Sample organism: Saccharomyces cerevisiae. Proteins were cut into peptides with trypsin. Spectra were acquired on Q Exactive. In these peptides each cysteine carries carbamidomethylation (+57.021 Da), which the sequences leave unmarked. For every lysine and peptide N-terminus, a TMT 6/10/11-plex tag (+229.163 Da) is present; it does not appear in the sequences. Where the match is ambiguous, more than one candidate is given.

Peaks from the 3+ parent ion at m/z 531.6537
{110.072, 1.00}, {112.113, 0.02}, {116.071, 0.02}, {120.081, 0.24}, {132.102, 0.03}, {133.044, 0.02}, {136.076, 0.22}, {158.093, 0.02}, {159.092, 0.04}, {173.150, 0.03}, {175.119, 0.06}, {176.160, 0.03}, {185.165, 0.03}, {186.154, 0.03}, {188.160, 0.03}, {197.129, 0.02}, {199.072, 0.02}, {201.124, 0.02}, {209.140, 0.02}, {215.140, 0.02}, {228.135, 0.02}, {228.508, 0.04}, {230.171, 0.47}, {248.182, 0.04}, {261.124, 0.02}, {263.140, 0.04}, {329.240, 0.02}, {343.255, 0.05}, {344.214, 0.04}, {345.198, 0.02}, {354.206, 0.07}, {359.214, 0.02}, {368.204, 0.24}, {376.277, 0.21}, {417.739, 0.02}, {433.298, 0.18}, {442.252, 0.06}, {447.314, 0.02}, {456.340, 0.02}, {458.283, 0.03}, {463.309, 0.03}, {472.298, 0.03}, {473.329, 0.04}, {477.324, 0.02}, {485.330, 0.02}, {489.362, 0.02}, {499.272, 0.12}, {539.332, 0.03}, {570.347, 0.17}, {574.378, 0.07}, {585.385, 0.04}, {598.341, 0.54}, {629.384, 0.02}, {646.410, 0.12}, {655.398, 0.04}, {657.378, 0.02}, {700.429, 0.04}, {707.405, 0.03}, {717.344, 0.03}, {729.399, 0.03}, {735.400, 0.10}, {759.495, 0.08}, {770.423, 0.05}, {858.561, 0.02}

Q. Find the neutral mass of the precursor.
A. Neutral mass: 1591.939 Da; formula: (m/z − 1.00728) × 3.

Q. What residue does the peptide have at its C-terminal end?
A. Lysine, written K.

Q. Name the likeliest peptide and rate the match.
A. PDGVHVINVGK
Confidence: near certain, 99%

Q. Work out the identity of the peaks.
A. 110.072 [imm H]; 228.135 [internal-IN]; 230.171 [tag ion]; 368.204 [b5²⁺]; 376.277 [y1]; 417.739 [b6²⁺]; 433.298 [y2]; 442.252 [b2]; 499.272 [b3]; 539.332 [y8-NH3²⁺]; 570.347 [a4]; 598.341 [b4]; 629.384 [y4-NH3]; 646.410 [y4]; 707.405 [a5]; 735.400 [b5]; 759.495 [y5]; 858.561 [y6]